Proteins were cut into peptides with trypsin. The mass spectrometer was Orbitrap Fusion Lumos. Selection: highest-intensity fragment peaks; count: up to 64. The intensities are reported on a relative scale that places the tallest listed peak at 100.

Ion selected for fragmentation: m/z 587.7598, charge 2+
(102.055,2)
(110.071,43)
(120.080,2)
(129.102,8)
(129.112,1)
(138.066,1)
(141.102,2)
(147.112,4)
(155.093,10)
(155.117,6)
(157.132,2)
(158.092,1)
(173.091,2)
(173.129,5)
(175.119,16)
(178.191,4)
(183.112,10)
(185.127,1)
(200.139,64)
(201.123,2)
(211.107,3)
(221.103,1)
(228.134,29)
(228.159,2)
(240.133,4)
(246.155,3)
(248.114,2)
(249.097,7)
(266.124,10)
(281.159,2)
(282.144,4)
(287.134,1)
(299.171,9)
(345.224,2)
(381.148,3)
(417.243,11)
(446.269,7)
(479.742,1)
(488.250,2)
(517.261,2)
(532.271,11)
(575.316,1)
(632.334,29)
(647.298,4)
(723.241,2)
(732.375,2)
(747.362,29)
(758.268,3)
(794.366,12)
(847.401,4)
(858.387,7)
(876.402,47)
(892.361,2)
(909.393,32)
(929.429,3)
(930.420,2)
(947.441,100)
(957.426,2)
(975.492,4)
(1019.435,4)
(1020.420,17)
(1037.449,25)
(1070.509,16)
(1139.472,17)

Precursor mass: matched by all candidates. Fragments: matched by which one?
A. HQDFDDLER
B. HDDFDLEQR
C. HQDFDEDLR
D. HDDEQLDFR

The answer is A, HQDFDDLER.

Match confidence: 99%
What each peak is:
102.055: immonium E
110.071: immonium H
120.080: immonium F
129.112: immonium R
158.092: y1-NH3+
175.119: y1+
248.114: b2-H2O+
249.097: b2-NH3+
266.124: b2+
287.134: y2-NH3+
381.148: b3+
417.243: y3+
532.271: y4+
647.298: y5+
758.268: b6+
794.366: y6+
892.361: y7-NH3+
909.393: y7+
1019.435: y8-H2O+
1020.420: y8-NH3+
1037.449: y8+